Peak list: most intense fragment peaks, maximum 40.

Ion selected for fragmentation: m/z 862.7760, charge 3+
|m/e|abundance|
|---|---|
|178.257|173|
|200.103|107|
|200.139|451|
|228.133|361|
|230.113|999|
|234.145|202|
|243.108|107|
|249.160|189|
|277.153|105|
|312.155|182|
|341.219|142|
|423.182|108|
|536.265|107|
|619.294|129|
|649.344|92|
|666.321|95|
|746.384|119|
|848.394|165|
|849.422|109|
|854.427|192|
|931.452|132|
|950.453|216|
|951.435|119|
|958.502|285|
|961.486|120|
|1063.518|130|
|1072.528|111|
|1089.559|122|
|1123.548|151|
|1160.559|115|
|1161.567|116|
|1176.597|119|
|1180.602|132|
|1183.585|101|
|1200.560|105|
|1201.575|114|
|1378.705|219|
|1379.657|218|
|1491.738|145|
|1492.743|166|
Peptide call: NLISNEPVDLLSDLLGEDSKAESK
Confidence: high
PTMs: none
Elemental formula: C110H184N28O43
Precursor mass error: -0.4 ppm
Bond coverage: 9 of 23
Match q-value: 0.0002
Residues the ladder does not order: N1-L2, S4-E6, P7-L10, L11-D13, G16-D18, S19-E22, S23-K24
Identified fragments: 200.14 (a2); 228.13 (b2); 958.50 (y18++); 950.45 (y9); 234.15 (y2); 312.16 (internal PVD); 1492.74 (y14 isotope); 1123.55 (y21++); 1491.74 (y14); 341.22 (b3); 1063.52 (y10); 746.38 (y14++); 1176.60 (y11); 649.34 (y6)

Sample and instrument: Sample details: organism: Saccharomyces cerevisiae. Digest: trypsin. Frag. method: HCD.